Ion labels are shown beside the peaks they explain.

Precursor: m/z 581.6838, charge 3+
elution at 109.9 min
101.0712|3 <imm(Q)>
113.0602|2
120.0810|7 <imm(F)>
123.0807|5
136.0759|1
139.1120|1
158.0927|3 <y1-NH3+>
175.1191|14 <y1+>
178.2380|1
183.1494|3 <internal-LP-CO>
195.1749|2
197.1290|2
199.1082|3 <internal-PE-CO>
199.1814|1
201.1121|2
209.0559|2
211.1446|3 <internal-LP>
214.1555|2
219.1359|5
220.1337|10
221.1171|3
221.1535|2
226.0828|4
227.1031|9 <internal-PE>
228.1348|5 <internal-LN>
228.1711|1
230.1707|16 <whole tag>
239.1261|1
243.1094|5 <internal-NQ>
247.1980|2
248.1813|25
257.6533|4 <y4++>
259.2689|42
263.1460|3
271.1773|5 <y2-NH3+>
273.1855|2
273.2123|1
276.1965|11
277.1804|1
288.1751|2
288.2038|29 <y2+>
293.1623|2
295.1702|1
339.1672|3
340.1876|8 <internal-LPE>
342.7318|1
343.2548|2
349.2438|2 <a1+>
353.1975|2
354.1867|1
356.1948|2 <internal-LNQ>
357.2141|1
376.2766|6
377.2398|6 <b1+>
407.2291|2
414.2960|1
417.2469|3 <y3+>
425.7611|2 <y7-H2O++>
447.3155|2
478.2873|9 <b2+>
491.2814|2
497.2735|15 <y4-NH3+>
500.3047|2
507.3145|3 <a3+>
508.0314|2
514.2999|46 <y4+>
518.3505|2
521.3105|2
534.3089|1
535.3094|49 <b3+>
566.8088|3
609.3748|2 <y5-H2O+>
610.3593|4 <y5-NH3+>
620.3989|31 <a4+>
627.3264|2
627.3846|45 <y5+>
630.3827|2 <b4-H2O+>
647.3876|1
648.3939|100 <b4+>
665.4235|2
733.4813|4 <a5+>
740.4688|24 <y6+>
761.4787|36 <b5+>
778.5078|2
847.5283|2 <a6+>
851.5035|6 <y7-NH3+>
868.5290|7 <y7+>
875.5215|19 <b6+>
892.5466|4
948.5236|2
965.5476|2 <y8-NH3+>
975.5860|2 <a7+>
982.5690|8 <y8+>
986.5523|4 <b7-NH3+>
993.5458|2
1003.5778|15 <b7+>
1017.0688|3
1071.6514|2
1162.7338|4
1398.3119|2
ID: [+229.1629]-FTGLLNQILPEIR
ID confidence: 99%
Modified residues: a TMT 6/10/11-plex tag on the N-terminus | Molecular formula: C78[13C]4H136N19[15N]O21 | Monoisotopic mass: 1742.0293 Da | Cleavages seen: 12 of 12 | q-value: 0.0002 | Protein match: Multidrug resistance ABC transporter ATP-binding/permease protein BmrA (bmrA, O06967) | Measured neutral mass: 1742.030 Da

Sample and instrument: Sample organism: Bacillus subtilis PY79. Experimental condition: strain: PY79; material: mature spores; extract: high pH reversed-phase peptide fraction; fraction: 8. Digestion protease: trypsin. The instrument in this experiment was Orbitrap Fusion.